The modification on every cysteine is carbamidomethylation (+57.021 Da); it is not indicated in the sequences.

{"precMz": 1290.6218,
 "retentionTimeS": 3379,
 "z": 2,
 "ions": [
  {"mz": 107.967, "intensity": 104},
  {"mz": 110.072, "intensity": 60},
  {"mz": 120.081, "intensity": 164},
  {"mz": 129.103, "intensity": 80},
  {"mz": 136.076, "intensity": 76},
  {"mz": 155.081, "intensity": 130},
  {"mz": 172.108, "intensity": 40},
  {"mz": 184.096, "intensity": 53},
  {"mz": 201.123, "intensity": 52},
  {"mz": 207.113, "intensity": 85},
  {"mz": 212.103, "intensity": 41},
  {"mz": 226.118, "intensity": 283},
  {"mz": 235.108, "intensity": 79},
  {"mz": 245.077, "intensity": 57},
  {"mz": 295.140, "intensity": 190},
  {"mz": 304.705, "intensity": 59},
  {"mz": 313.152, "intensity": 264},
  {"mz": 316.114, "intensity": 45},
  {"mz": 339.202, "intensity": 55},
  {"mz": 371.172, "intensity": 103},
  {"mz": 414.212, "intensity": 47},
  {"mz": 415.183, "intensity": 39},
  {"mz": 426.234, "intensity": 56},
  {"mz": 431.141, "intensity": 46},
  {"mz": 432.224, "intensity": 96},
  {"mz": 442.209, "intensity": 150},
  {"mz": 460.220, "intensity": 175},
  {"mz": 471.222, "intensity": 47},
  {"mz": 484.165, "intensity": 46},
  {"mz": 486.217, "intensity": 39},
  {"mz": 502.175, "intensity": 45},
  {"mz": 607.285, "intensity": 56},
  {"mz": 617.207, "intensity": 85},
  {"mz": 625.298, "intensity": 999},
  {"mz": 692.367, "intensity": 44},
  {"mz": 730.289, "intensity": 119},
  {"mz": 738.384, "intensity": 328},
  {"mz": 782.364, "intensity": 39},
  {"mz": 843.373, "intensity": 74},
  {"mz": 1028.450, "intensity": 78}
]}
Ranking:
#1 DEADADLINAGK[Succinyl]ETVTVLPGASFF: 0.90
Mods: succinylation on K12
Mass error: +0.4 ppm
Cleavages seen: 12 of 23
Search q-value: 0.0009
Neutral mass: 2579.229 Da
Order taken from the database: D1-E2, N9-A10, G11-V17, P19-G20, A21-S22
Assignments:
| m/z | ion |
|---|---|
| 120.081 | F immonium |
| 155.081 | internal PG |
| 201.123 | internal TV |
| 207.113 | internal SF-CO |
| 226.118 | internal PGA |
| 235.108 | internal SF |
| 245.077 | b2+ |
| 313.152 | y2+ |
| 316.114 | b3+ |
| 339.202 | internal LPGA |
| 415.183 | internal GK[Succinyl]E |
| 431.141 | b4+ |
| 460.220 | internal PGASF |
| 471.222 | y4+ |
| 484.165 | b5-H2O+ |
| 486.217 | internal AGK[Succinyl]E |
| 502.175 | b5+ |
| 607.285 | y6-H2O+ |
| 617.207 | b6+ |
| 625.298 | y6+ |
| 730.289 | b7+ |
| 738.384 | y7+ |
| 843.373 | b8+ |
| 1028.450 | b10+ |

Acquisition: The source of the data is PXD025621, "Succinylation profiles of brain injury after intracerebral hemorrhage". Sample source (organism): Mus musculus. The sample: strain: C57BL/6; material: brain tissue; treatment: sham (saline injection); time: 3 days after surgery; extract: succinyllysine-enriched peptides. Protease: trypsin. Instrument: Q Exactive HF; fragmentation: HCD.